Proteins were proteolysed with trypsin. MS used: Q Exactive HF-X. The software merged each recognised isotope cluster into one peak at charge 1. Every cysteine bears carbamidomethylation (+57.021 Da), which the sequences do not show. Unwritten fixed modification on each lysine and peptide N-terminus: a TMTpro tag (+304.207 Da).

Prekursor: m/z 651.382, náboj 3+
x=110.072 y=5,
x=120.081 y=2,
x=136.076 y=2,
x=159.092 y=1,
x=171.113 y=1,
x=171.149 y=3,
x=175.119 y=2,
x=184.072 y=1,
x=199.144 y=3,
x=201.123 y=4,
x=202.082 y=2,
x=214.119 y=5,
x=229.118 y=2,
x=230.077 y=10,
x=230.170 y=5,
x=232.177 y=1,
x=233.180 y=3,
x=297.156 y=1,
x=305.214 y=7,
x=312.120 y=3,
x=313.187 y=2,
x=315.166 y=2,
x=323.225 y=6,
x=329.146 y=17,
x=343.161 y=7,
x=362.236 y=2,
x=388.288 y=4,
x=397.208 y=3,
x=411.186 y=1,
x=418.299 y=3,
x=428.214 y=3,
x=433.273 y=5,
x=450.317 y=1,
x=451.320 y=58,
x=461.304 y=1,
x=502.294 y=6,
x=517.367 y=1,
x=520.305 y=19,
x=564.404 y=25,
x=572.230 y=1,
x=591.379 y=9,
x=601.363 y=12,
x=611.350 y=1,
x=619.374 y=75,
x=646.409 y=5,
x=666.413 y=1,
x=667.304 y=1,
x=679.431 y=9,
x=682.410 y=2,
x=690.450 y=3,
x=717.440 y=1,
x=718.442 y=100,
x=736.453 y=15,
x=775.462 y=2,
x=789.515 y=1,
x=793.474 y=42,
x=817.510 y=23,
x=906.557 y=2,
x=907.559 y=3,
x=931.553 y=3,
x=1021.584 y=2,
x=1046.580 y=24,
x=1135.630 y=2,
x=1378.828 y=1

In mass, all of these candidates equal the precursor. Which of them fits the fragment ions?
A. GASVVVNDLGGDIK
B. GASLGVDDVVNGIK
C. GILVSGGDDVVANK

A fits best. Looking at matched b and y ions, we get 16 for A, 5 for B and 2 for C.

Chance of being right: 99%
What each peak is: int. LG 171.113 | int. VV-CO 171.149 | int. VV 199.144 | int. DL-CO 201.123 | int. ND-CO 202.082 | int. VN 214.119 | int. DL 229.118 | int. ND 230.077 | cleaved tag 305.214 | int. VVN 313.187 | int. VND 329.146 | int. NDL 343.161 | b1 362.236 | int. VVND 428.214 | b2 433.273 | y1 451.320 | b3-H2O 502.294 | b3 520.305 | y2 564.404 | a4 591.379 | b4-H2O 601.363 | b4 619.374 | y3 679.431 | a5 690.450 | b5 718.442 | y4 736.453 | y5-H2O 775.462 | a6 789.515 | y5 793.474 | b6 817.510 | y6 906.557 | b7 931.553 | y7 1021.584 | b8 1046.580 | y8 1135.630